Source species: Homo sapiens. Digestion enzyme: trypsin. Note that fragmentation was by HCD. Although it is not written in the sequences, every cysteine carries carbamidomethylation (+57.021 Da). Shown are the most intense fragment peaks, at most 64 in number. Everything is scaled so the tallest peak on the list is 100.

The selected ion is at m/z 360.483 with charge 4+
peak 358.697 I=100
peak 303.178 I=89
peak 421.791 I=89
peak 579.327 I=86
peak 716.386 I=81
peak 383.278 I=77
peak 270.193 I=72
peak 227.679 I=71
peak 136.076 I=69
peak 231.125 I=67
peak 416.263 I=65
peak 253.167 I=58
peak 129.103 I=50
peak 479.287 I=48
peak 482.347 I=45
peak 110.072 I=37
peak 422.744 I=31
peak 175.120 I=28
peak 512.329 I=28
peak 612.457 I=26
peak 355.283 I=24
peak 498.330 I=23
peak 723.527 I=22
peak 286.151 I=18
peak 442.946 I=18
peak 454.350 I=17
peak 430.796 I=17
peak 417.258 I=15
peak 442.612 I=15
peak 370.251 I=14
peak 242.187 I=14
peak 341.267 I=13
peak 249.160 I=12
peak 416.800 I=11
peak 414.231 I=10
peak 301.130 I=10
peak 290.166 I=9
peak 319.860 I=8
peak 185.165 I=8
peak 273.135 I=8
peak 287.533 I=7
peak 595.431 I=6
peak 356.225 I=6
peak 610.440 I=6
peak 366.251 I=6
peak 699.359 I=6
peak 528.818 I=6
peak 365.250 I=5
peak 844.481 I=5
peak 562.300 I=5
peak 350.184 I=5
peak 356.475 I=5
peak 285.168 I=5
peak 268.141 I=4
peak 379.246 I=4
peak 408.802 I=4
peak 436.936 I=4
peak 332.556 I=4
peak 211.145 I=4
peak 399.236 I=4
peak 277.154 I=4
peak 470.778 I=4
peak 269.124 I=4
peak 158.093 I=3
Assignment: LRLVLKHYLQR
Reliability: high
Modifications: none; Theoretical neutral mass: 1437.8932 Da; Matched intensity: 79%; Bond coverage: 10 of 10; Protein's organism: Homo sapiens; Order taken from the database: none
Fragment ions:
* 110.072 = immonium H
* 136.076 = immonium Y
* 158.093 = y1-NH3
* 175.120 = y1
* 242.187 = internal LK
* 249.160 = internal YL-CO
* 253.167 = b2-NH3
* 270.193 = b2
* 273.135 = internal HY-CO
* 277.154 = internal YL
* 285.168 = y2-H2O
* 286.151 = y2-NH3
* 287.533 = b7+++
* 290.166 = y4++
* 301.130 = internal HY
* 303.178 = y2
* 319.860 = y7+++
* 350.184 = y5-NH3++
* 355.283 = a3
* 356.225 = precursor-NH3++++
* 356.475 = precursor-NH3++++ M+1
* 358.697 = y5++
* 366.251 = b3-NH3
* 379.246 = internal LKH
* 383.278 = b3
* 399.236 = y3-NH3
* 414.231 = y6-NH3++
* 416.263 = y3
* 421.791 = b7-H2O++
* 422.744 = y6++
* 430.796 = b7++
* 442.612 = y10+++
* 442.946 = y10+++ M+1
* 454.350 = a4
* 470.778 = y7-NH3++
* 479.287 = y7++
* 482.347 = b4
* 512.329 = b8++
* 528.818 = y8++
* 562.300 = y4-NH3
* 579.327 = y4
* 595.431 = b5
* 699.359 = y5-NH3
* 716.386 = y5
* 723.527 = b6
* 844.481 = y6